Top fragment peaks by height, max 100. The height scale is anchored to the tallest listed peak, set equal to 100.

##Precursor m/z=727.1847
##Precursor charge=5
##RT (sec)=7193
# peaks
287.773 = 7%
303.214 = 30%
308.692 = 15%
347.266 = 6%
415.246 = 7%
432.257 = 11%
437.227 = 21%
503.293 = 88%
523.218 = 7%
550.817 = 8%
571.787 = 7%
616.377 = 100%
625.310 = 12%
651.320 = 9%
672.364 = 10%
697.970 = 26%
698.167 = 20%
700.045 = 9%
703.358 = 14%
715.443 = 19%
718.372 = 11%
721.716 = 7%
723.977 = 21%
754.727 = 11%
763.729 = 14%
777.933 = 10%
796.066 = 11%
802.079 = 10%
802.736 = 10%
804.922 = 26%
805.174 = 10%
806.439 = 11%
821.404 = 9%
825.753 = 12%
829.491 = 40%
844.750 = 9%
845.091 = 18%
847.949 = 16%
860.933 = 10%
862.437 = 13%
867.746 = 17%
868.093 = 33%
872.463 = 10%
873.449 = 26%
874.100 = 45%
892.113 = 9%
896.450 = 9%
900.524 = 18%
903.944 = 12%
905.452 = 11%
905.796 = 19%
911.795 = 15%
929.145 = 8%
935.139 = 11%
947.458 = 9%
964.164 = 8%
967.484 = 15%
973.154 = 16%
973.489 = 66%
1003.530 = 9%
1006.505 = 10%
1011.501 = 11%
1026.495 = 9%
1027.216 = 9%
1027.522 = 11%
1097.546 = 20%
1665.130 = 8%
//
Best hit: FPTAHAFLTRPYSTESSKGPIDGASLANVIAEKR
Estimated confidence: 90%
PTMs: none | Monoisotopic mass: 3630.8794 Da | Mass error: +2.1 ppm | Cleavages seen: 13 of 33 | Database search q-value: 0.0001 | Measured neutral mass: 3630.887 Da
Interpreted peaks: y2 +KR at 303.214 | y3 +E at 432.257 | y4 +A at 503.293 | y5 +I at 616.377 | y5++ at 308.692 | y6 +V at 715.443 | y7 +N at 829.491 | y7++ at 415.246 | y8 +A at 900.524 | y10++ +SL at 550.817 | y13++ +DGA at 672.364 | b6 at 625.310 | b16++ at 903.944 | b17++ +S at 947.458 | b18++ +K at 1011.501 | b21+++ +GPI at 763.729 | b24+++ +DGA at 844.750 | b27+++ +SLA at 935.139 | b28+++ +N at 973.154 | b24+++ isotope at 845.091

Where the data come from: The study's record names Leishmania tarentolae and Trypanosoma cruzi cruzi. The enzyme used for digestion was trypsin. MS used: Q Exactive.